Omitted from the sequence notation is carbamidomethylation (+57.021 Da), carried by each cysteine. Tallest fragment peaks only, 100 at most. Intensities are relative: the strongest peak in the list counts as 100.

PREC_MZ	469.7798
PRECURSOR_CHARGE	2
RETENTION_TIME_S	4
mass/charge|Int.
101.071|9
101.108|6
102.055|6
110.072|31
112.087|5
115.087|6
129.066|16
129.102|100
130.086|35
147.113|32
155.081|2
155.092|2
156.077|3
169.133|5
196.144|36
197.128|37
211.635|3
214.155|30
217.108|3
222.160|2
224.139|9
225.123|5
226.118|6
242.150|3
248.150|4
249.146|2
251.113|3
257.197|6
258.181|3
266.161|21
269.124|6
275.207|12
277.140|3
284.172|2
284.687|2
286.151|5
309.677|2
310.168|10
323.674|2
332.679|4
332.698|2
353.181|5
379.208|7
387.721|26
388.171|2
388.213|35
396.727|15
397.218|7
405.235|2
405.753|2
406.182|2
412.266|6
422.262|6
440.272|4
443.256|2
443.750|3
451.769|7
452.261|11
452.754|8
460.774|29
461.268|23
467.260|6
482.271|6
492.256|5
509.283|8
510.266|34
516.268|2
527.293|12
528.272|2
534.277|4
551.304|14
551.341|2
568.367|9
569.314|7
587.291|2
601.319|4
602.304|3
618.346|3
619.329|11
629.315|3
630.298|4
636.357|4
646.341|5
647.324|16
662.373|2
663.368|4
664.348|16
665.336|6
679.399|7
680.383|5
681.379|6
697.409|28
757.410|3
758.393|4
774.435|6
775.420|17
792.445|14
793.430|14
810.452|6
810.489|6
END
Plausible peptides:
#1 QIERHKK | 0.50
#2 QLERHKK | 0.50
Interpreted peaks, taking the likeliest candidate:
- 129.102: y(1)-H2O
- 388.213: b(6)-NH3++
- 130.086: y(1)-NH3
- 510.266: b(4)-NH3
- 147.113: y(1)
- 110.072: imm H
- 214.155: a(2)
- 460.774: parent-H2O++
- 697.409: y(5)
- 387.721: b(6)-H2O++
- 461.268: parent-NH3++
- 266.161: int HK
- 775.420: b(6)-NH3
- 664.348: b(5)
- 647.324: b(5)-NH3
- 396.727: b(6)++
- 551.304: int ERHK
- 792.445: b(6)
- 527.293: b(4)
- 275.207: y(2)
- 101.071: a(1)
- 568.367: y(4)
- 224.139: b(2)-H2O
- 509.283: b(4)-H2O
- 679.399: y(5)-H2O
- 102.055: imm E
- 422.262: int RHK
- 257.197: y(2)-H2O
- 774.435: b(6)-H2O
- 412.266: y(3)
- 101.108: imm K
- 810.489: y(6)
- 646.341: b(5)-H2O
- 680.383: y(5)-NH3
- 225.123: b(2)-NH3
- 112.087: imm R-NH3
- 286.151: int ER
- 353.181: b(3)-H2O
- 332.679: b(5)++
- 636.357: a(5)
- 258.181: y(2)-NH3
- 242.150: b(2)
- 284.687: y(4)++
- 551.341: y(4)-NH3
- 323.674: b(5)-H2O++
- 405.753: y(6)++

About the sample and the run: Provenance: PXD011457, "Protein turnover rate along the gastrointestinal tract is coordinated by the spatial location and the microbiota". The biological source of the sample is Mus musculus. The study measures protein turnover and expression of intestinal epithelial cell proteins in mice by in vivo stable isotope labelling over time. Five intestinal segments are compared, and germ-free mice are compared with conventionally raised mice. The sample was digested using trypsin. Which fragmentation method? HCD.